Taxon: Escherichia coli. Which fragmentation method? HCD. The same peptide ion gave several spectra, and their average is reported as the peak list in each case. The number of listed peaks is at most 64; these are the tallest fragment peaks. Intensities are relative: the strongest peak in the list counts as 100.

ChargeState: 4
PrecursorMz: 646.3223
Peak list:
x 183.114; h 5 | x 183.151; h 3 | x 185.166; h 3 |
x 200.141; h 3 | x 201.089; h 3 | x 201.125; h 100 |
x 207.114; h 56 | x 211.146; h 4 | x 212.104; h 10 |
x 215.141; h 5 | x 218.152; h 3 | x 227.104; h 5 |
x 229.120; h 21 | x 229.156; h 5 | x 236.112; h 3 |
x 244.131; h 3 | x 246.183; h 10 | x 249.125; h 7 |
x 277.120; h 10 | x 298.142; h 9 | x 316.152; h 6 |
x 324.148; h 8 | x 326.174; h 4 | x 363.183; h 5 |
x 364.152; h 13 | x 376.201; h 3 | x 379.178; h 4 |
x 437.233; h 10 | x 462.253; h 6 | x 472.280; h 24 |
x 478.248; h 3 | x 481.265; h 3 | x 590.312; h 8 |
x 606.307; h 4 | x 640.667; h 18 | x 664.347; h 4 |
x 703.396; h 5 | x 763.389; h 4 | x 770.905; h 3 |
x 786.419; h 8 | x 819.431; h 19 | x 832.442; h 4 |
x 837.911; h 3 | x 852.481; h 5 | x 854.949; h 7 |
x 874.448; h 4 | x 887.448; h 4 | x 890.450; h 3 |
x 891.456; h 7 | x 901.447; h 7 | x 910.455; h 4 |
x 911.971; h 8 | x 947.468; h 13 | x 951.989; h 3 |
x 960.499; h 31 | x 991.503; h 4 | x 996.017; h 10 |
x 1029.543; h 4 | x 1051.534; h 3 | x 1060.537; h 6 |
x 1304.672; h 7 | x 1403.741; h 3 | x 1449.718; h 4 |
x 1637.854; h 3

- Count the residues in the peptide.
  Number of residues: 22.

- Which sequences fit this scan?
  1. DISFEAPNAPHVFQKDWQPEVK [99%]

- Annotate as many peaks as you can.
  [(201.089, "int EA"), (201.125, "a2+"), (212.104, "int PN"), (227.104, "int PE"), (229.120, "b2+"), (229.156, "y2-NH3+"), (244.131, "int KD"), (246.183, "y2+"), (249.125, "int FE-CO"), (277.120, "int FE"), (298.142, "b3-H2O+"), (316.152, "b3+"), (326.174, "int PEV"), (364.152, "int SFE"), (472.280, "y4+"), (481.265, "int PHVF"), (640.667, "y16+++"), (664.347, "y17+++"), (770.905, "y12++"), (786.419, "y6+"), (819.431, "y13++"), (854.949, "y14++"), (901.447, "y7+"), (911.971, "y15++"), (951.989, "y16-NH3++"), (960.499, "y16++"), (996.017, "y17++"), (1029.543, "y8+"), (1051.534, "y18-H2O++"), (1060.537, "y18++"), (1304.672, "y10+"), (1403.741, "y11+"), (1637.854, "y13+")]